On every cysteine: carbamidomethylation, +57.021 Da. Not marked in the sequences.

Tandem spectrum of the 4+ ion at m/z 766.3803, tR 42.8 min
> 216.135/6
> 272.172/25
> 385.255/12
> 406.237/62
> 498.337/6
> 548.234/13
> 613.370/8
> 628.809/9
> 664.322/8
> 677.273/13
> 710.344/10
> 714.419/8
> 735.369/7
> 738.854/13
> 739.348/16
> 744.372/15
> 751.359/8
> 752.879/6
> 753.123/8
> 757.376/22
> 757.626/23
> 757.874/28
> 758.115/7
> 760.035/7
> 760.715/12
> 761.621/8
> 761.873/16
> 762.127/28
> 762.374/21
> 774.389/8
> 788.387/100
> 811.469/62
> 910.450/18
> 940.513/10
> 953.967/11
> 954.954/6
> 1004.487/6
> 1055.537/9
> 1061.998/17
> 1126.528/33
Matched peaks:
272.172	y2 +PR
385.255	y3 +I
498.337	y4 +I
613.370	y5 +D
714.419	y6 +T
811.469	y7 +P
406.237	y7++
940.513	y8 +E
1055.537	y9 +D
744.372	y13++
216.135	b2 +SK
628.809	b12++
710.344	b13++ +Y
738.854	b14++ +G
788.387	b15++ +V
910.450	b17++ +PF
953.967	b18++ +S
1004.487	b19++ +T
1061.998	b20++ +D
1126.528	b21++ +E
751.359	b21+++
735.369	y13-H2O++
761.873	precursor-H2O++++
762.127	precursor-NH3++++
548.234	int. PFSTD
762.374	precursor-NH3++++ M+1
Candidate sequences: {"SKPQDTADKDAVYGVPFSTDEPTDIIPR": "high"}
Calculated monoisotopic mass: 3061.4880 Da
Error: +1.3 ppm
Share of listed intensity explained: 76%
Bond coverage: 15 of 27
Observed mass: 3061.492 Da
Residues whose order the peaks leave open: S1-K2, P3-V12, P16-F17, P27-R28

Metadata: Experimental condition: run type: standard. The fragmentation method was HCD. The peptides are synthetic standards.